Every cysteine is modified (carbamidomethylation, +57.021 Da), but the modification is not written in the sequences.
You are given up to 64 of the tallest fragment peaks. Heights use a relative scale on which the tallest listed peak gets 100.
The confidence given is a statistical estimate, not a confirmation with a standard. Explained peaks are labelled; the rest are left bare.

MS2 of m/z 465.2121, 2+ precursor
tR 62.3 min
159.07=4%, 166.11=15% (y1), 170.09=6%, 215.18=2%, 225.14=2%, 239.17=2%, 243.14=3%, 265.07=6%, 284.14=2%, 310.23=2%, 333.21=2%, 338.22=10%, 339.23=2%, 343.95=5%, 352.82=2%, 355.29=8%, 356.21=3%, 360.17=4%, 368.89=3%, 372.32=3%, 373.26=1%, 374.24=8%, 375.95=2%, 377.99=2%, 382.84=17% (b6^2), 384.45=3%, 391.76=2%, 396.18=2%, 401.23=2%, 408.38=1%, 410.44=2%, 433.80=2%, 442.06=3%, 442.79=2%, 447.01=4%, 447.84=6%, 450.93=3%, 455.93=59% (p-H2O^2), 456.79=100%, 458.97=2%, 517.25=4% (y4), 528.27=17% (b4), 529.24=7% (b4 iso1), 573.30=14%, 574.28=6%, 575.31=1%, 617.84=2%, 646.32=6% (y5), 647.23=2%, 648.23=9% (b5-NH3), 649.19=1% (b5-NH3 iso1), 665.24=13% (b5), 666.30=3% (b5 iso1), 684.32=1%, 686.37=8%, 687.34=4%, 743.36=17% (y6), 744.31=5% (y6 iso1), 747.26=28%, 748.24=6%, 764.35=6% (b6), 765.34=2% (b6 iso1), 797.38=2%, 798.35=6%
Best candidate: WPEDHVF, secure, 99%
Monoisotopic mass: 928.4079 Da
Error: +1.9 ppm
Intensity explained: 38%
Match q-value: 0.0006
From protein: Phosphatidylcholine-sterol acyltransferase (LCAT, P04180)
Protein positions: 283-289
Protein's organism: Homo sapiens
Observed mass: 928.410 Da
Peptide ends: one end was not made by the enzyme

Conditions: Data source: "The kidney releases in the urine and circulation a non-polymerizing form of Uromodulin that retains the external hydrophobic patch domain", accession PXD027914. Origin (species): Homo sapiens. The sample: method: Orbitrap Fusion Lumos, chymotrypsin digest, CID. Cleavage enzyme: chymotrypsin. The fragmentation method was CID. Low-resolution MS/MS; allow 0.5 m/z on fragment masses.